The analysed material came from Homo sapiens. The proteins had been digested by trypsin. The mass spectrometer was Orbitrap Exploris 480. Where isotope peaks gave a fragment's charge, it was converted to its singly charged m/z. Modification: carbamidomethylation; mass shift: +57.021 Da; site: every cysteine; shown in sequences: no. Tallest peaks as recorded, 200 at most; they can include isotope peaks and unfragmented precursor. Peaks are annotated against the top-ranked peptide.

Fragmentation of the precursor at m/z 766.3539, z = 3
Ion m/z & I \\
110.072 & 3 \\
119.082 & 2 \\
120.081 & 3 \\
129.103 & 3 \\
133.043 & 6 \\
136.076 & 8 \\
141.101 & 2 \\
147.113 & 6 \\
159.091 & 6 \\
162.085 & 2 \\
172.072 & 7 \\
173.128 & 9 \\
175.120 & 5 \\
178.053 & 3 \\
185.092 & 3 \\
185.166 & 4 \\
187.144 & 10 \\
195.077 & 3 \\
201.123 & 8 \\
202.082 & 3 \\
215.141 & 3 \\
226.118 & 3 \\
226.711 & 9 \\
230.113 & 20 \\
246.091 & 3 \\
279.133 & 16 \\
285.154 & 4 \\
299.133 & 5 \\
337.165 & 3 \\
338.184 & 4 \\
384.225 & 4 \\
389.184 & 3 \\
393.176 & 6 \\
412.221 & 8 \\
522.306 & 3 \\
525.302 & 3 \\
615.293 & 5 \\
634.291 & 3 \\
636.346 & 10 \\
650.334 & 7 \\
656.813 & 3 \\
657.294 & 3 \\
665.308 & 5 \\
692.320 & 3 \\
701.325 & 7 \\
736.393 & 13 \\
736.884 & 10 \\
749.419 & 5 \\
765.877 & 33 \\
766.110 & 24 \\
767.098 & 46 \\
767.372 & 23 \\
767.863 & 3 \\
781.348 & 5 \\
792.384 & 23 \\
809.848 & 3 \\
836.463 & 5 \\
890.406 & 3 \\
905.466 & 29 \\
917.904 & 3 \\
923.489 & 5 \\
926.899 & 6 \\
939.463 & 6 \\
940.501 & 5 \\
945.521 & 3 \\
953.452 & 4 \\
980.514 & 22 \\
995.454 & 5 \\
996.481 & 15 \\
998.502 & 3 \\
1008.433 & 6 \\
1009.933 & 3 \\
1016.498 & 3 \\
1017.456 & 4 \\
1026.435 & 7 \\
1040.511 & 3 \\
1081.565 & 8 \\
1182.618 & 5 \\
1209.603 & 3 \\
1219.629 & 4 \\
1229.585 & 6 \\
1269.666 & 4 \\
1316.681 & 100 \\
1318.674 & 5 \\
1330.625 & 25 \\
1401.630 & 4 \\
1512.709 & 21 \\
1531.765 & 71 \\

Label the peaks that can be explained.
y1 +R	175.120
y2 +Y	338.184
y4 +AI	522.306
y5 +N	636.346
y6 +L	749.419
y7 +S	836.463
y8 +S	923.489
y9 +G	980.514
y10 +T	1081.565
y11 +T	1182.618
y12 +S	1269.666
b2 +TQ	230.113
b3 +Y	393.176
b6 +PQY	781.348
y8-H2O	905.466
int. QYP	389.184
immonium C(cam)	133.043
immonium Y	136.076

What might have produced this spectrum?
TQYPQYSCSTTGSSLNAIYR
ID confidence: 0.99

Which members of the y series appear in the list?
y1, y2, y4, y5, y6, y7, y8, y9, y10, y11 and y12.